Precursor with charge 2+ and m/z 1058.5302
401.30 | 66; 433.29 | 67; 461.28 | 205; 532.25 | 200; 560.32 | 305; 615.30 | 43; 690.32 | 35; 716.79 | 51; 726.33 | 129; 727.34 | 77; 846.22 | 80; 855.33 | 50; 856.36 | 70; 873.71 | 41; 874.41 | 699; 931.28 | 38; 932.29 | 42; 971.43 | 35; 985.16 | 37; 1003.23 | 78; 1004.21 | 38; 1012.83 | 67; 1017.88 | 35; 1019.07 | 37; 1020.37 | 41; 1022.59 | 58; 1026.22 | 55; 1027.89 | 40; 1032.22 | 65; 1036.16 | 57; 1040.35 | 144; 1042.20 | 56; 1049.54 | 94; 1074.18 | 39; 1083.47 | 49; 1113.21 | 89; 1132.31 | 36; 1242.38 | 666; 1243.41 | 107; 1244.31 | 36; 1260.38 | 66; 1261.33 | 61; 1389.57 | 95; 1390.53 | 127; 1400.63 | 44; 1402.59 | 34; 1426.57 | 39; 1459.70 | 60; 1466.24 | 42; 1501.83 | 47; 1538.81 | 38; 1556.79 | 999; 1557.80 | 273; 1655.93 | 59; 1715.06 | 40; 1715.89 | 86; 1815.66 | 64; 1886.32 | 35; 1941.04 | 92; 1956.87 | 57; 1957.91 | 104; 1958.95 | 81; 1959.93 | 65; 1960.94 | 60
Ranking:
* [TMT6plex]-AC[Carbamidomethyl]VPGC[Carbamidomethyl]PAAEPSPASFLR, 99%
Calculated monoisotopic mass: 2115.0444 Da | Matched intensity: 59% | Protein: Myotubularin-related protein 5 (SBF1, O95248) | Protein's organism: Homo sapiens | Measured neutral mass: 2115.046 Da | Order not fixed by the main ion series: C6-P7, E10-S12, P13-R18
Explained peaks: 1556.79 y15, 874.41 y8 or b6, 1242.38 b10 or y12, 560.32 b3, 1557.80 y15 iso1, 461.28 b2, 532.25 a3, 1049.54 precursor-H2O++, 1113.21 b9, 846.22 a6, 433.29 a2, 1815.66 y17, 1459.70 y14, 1655.93 y16, 1426.57 b12, 1538.81 y15-H2O, 971.43 b7, 690.32 y6, 1402.59 y13

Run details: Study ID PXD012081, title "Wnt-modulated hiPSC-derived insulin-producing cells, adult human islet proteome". The analysed material came from Homo sapiens. Recorded for this sample: run type: fraction series; material: hiPSC-derived pancreatic endocrine cells and adult pancreatic islets (mixed in TMT pool); extract: basic pH reversed-phase peptide fraction. Enzymatic digestion was performed using trypsin. MS/MS on Orbitrap Fusion, fragmentation by CID. The fragment scans are low resolution (about ±0.5 m/z).